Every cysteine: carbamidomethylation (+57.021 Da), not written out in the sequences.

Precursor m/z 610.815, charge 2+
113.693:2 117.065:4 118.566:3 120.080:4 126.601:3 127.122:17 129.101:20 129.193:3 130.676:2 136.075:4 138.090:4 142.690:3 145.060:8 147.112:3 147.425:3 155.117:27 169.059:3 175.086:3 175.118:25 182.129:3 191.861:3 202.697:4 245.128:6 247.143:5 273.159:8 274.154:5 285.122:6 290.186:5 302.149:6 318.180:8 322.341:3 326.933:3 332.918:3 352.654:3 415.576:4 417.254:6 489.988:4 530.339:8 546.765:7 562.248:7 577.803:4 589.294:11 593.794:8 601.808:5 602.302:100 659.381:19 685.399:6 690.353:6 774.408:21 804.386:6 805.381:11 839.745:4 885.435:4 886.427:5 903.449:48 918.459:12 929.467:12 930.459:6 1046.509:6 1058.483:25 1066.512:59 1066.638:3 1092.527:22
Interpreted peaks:
ion	m/z
a1+	127.12
imm. Y	136.08
b1+	155.12
y1+	175.12
a2+	290.19
b2+	318.18
y3+	417.25
y4+	530.34
b4+	562.25
precursor-H2O++	601.81
precursor-NH3++	602.30
y5+	659.38
y6+	774.41
y7-H2O+	885.44
y7-NH3+	886.43
y7+	903.45
b8+	1046.51
y8+	1066.51
Peptide: [Delta:H(2)C(2)]-KYEDEINKR
Confidence: tentative

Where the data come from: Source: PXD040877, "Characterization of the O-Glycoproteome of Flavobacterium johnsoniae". The sample was prepared from Flavobacterium johnsoniae UW101. Digestion enzyme: trypsin. Spectra from Orbitrap Fusion Lumos.